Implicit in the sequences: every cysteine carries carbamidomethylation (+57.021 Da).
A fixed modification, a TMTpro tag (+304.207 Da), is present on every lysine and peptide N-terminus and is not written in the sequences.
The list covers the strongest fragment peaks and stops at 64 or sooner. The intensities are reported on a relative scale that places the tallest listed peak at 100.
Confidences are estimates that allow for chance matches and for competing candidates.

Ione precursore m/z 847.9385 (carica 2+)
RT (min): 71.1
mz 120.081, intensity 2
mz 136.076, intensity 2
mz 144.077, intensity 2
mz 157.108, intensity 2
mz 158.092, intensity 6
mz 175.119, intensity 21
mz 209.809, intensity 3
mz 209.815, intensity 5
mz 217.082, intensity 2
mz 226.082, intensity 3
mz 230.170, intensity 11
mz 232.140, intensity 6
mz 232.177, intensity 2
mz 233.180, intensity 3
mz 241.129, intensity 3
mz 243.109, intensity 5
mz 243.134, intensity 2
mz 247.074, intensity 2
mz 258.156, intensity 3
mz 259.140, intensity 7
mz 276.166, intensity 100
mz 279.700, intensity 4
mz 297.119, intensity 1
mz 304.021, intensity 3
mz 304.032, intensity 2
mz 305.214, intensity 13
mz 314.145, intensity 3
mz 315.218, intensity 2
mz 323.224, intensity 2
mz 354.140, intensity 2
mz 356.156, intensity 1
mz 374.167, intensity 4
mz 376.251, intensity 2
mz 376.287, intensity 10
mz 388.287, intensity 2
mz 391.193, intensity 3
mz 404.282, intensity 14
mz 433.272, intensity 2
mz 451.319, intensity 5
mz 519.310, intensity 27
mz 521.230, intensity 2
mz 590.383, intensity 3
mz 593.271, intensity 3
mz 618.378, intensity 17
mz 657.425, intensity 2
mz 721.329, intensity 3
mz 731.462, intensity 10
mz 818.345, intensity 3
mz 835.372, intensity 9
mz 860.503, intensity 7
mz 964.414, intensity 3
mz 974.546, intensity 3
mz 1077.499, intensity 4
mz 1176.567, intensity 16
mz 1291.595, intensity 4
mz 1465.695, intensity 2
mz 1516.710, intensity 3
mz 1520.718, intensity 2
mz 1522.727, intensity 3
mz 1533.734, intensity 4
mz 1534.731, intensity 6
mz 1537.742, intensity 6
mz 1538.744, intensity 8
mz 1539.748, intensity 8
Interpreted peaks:
  175.119 y1
  276.166 y2
  391.193 y3
  593.271 y5
  721.329 y6
  835.372 y7
  964.414 y8
  1077.499 y9
  1176.567 y10
  1291.595 y11
  404.282 b1
  519.310 b2
  618.378 b3
  731.462 b4
  860.503 b5
  974.546 b6
  157.108 y1-H2O
  158.092 y1-NH3
  258.156 y2-H2O
  259.140 y2-NH3
  374.167 y3-NH3
  818.345 y7-NH3
  376.287 a1
  590.383 a3
  217.082 internal DT
  243.109 internal NQ
  243.134 internal LE
  247.074 internal MD
  314.145 internal NQA
  305.214 cleaved tag
What it could be:
- VDVLENQAMDTR (prob. 99%)
Theoretical neutral mass: 1693.8630 Da | Intensity explained: 72% | Bond coverage: 10 of 11 | Neutral mass: 1693.862 Da | Order taken from the database: A8-M9

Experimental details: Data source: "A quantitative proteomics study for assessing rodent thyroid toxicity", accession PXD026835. The biological material was derived from Rattus norvegicus. Experimental condition: strain: Wistar (RjHan:WI), male; material: liver; fraction: 2. enzyme=trypsin. Peptides were fragmented with HCD and the spectra were recorded on Q Exactive HF.